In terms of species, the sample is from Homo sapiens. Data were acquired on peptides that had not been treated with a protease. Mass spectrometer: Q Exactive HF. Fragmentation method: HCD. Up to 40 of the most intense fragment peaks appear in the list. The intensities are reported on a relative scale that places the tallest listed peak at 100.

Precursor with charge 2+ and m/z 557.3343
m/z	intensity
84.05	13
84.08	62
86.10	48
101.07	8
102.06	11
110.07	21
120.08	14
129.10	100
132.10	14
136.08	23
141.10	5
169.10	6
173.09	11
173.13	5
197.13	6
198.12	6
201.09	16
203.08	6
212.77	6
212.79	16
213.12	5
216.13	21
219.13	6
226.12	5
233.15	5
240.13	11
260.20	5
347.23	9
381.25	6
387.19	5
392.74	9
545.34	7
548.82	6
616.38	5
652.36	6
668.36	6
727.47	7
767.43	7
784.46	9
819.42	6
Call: KEEPLAVSKL
Assignment confidence: 0.99
Mods: none; Chemical formula: C50H88N12O16; Backbone bonds with an ion: 5 of 9; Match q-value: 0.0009; From protein: Proliferation marker protein Ki-67 (MKI67, P46013); Organism: Homo sapiens; Observed mass: 1112.654 Da; Order not shown by the fragments: K1-E3, P4-A6
Identified fragments: 84.05 (imm. E-18), 84.08 (imm. K-17), 86.10 (imm. L/I), 102.06 (imm. E), 132.10 (y1), 240.13 (b2-18), 260.20 (y2), 347.23 (y3), 381.25 (int. PLAV), 387.19 (b3), 548.82 (prec-17^2+), 668.36 (b6), 727.47 (y7), 767.43 (b7)